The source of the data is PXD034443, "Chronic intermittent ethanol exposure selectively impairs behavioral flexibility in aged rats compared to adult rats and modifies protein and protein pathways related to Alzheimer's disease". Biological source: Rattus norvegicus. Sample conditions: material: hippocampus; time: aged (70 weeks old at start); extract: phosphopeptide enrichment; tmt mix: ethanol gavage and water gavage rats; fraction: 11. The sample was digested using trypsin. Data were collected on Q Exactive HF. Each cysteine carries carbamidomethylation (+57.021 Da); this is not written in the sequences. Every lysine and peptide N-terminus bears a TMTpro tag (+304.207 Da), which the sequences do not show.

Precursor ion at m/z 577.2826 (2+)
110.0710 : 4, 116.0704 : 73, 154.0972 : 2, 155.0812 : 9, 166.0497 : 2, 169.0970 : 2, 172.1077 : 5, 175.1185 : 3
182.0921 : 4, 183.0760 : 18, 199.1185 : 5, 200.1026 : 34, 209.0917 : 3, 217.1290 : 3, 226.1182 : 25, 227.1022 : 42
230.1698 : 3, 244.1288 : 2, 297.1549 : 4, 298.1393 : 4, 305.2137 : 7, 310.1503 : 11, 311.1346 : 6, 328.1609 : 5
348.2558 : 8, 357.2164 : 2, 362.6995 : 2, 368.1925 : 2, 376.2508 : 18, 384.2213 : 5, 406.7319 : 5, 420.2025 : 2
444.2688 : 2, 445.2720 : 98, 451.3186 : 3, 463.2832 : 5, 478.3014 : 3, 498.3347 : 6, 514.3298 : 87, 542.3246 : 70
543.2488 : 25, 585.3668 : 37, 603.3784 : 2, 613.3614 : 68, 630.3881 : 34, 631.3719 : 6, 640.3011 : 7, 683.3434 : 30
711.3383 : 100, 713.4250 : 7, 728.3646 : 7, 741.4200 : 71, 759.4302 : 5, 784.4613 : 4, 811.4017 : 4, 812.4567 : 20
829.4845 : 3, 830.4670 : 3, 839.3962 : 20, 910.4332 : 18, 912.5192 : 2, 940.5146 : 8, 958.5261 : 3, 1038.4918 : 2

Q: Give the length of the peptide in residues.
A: Residue count: 8.

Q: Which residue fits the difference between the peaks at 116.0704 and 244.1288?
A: That is a gap of 128.0584, so it matches glutamine (Q) (residue mass 128.0586).

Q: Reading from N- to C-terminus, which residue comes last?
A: Proline (P).

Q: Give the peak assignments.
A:
y1: 116.07
internal PA: 169.10
internal AQ-28: 172.11
internal AQ: 200.10
y2-18: 226.12
y2-17: 227.10
y2: 244.13
y3-18: 297.15
y3-17: 298.14
whole tag: 305.21
internal QAQ: 328.16
a1: 348.26
internal PAQA: 368.19
b1: 376.25
b2-98: 445.27
b3-98: 542.32
b2: 543.25
b4-98: 613.36
b3: 640.30
a4: 683.34
b4: 711.34
b5-98: 741.42
a5: 811.40
b6-98: 812.46
b5: 839.40
b6: 910.43
b7-98: 940.51
b7: 1038.49

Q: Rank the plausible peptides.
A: AS(ph)PAQAQP
Match probability: 99%

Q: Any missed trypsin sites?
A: The peptide contains none.

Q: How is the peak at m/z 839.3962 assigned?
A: The peak at m/z 839.3962 is the ion b5, which here means the first 5 residues (ASPAQ), charge 1+.

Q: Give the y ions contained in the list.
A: y1 and y2.